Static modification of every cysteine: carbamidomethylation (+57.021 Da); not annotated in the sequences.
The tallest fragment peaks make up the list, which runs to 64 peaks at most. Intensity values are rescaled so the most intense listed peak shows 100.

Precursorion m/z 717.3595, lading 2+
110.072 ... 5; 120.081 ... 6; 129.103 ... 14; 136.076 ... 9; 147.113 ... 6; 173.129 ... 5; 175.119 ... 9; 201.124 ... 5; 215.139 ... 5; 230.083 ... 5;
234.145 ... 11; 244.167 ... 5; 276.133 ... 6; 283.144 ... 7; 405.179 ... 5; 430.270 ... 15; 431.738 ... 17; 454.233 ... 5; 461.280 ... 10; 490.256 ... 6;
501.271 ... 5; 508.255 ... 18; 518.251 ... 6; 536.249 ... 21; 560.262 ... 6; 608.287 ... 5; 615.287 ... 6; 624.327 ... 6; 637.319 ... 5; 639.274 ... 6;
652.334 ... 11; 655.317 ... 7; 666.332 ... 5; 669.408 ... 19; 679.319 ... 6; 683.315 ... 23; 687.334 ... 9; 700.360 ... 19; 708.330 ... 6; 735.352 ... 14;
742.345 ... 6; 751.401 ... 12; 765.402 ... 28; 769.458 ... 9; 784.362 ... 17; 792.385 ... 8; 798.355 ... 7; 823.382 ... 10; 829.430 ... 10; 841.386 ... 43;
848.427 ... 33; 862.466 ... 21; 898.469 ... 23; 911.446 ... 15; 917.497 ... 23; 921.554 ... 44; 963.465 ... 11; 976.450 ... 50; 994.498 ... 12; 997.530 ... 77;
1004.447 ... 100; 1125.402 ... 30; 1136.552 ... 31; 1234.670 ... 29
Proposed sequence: (-17.03)-QVSTHFTGYPVSK
Estimated confidence: very strong
Also possible: -
Chemical formula: C66H96N16O20
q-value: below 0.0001
Source protein: NPL4 family protein (BN1205_018790, B9PI69)
Residues: 311-323
Order not shown by the fragments: Q1-H5, P10-V11
Fragment matches:
- immonium H, 110.07
- immonium F, 120.08
- y1-H2O, 129.10
- immonium Y, 136.08
- y1, 147.11
- y2, 234.15
- y4, 430.27
- a5, 508.26
- b5, 536.25
- a6, 655.32
- b6, 683.32
- y7, 751.40
- b7, 784.36
- b8-H2O, 823.38
- b8, 841.39
- y8, 898.47
- a9, 976.45
- b9, 1004.45

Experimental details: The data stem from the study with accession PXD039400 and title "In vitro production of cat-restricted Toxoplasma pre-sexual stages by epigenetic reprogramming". Species in the dataset: Homo sapiens and Toxoplasma gondii RH. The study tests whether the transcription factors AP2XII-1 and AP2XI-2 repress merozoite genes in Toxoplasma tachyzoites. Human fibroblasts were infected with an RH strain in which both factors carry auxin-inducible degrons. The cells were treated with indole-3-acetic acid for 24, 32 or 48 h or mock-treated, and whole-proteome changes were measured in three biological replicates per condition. Protease: trypsin. Instrument for these spectra: Q Exactive HF.